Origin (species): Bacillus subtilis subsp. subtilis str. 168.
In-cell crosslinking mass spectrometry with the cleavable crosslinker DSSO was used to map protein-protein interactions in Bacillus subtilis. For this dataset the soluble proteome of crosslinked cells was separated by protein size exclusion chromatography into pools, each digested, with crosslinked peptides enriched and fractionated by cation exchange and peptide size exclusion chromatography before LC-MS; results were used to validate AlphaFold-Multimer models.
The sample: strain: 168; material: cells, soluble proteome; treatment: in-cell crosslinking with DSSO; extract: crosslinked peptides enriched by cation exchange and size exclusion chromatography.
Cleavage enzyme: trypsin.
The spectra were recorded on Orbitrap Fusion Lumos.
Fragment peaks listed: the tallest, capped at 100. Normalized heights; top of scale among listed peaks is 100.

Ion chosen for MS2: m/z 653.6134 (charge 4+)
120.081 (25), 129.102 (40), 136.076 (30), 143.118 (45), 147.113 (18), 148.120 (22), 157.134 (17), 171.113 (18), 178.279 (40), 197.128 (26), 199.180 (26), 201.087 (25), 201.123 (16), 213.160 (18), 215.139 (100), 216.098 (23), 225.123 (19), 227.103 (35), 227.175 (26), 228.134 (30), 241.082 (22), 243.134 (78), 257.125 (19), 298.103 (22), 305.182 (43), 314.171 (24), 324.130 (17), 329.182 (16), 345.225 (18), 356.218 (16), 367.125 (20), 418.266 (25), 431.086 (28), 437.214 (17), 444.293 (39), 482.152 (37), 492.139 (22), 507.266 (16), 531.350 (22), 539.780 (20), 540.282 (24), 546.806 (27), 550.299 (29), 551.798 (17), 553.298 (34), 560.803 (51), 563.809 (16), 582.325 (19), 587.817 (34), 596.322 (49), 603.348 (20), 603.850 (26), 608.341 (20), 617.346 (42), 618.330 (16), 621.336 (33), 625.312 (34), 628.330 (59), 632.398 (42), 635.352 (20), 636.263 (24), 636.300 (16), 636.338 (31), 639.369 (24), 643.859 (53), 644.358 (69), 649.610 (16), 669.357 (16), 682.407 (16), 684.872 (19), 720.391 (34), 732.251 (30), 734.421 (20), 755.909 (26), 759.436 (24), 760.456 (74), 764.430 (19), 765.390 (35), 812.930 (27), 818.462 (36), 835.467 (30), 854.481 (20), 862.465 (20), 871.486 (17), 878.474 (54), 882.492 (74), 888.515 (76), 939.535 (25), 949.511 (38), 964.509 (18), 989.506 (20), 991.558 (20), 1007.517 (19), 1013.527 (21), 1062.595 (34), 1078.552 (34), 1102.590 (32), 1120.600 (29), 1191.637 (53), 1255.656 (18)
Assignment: GIQQEIKSEIEIAANVQQTLLGTK
Reliability: 99%
Modified residues: none
Monoisotopic mass: 2610.4228 Da
Bond coverage: 16 of 23
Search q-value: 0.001
Source protein: Phosphoserine phosphatase RsbU (rsbU, P40399)
Peak annotations: [(888.515, "y8"), (760.456, "y7"), (628.330, "b11++"), (143.118, "a2"), (305.182, "y3"), (632.398, "y6"), (129.102, "y1-H2O"), (720.391, "b13++"), (812.930, "b15++"), (755.909, "b14++"), (418.266, "y4"), (314.171, "int EIA"), (531.350, "y5"), (1013.527, "b9"), (862.465, "b16++"), (684.872, "b12++"), (257.125, "int AAN"), (147.113, "y1"), (1255.656, "b11"), (171.113, "b2"), (871.486, "y8-NH3"), (201.123, "y4-NH3++"), (507.266, "b9++"), (669.357, "b6"), (356.218, "int IEI"), (563.809, "b10++")]